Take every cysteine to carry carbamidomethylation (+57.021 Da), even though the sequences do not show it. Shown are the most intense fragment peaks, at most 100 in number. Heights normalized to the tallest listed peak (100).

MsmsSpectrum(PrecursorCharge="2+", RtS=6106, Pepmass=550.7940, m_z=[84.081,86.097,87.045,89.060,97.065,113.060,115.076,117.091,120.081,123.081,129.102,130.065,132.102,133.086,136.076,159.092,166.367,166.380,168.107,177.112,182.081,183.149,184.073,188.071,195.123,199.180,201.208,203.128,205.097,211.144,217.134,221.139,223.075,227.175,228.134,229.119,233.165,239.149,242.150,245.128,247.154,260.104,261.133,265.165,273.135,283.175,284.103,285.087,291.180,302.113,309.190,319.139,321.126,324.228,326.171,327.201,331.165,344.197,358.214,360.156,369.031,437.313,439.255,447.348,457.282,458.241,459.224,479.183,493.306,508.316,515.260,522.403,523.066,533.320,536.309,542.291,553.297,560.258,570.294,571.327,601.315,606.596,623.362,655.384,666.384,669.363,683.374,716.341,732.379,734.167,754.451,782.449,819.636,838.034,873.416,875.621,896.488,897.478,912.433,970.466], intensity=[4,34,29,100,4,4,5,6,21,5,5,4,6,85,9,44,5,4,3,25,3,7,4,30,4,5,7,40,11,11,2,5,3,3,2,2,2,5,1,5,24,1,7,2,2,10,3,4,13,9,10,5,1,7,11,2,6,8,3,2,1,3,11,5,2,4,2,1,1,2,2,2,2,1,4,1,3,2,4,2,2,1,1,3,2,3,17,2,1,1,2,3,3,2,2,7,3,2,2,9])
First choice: LPLDPFVNW
Confidence in the match: 99%
Explained intensity: 30%
Backbone bonds with an ion: 7 of 8
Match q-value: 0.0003
Source protein: Probable G-protein coupled receptor 160 (GPR160, Q9UJ42)
Protein positions: 306-314
Organism: Homo sapiens
Stretches of unproven order: L1-P2
Assignments: 86.097 [immonium L/I], 120.081 [immonium F], 159.092 [immonium W], 183.149 [a2], 205.097 [y1], 211.144 [b2], 302.113 [y2-NH3], 319.139 [y2], 324.228 [b3], 326.171 [internal PLD], 344.197 [internal PFV], 360.156 [internal DPF], 439.255 [b4], 458.241 [internal PFVN], 459.224 [internal DPFV], 508.316 [a5], 536.309 [b5], 570.294 [internal PLDPF], 655.384 [a6], 669.363 [internal PLDPFV], 683.374 [b6], 754.451 [a7], 782.449 [b7], 873.416 [y7-NH3], 896.488 [b8], 970.466 [y8-NH3]

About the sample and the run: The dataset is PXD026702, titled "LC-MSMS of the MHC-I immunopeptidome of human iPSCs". Organism of origin: Homo sapiens. Protease digestion: not performed. The instrument was Q Exactive HF.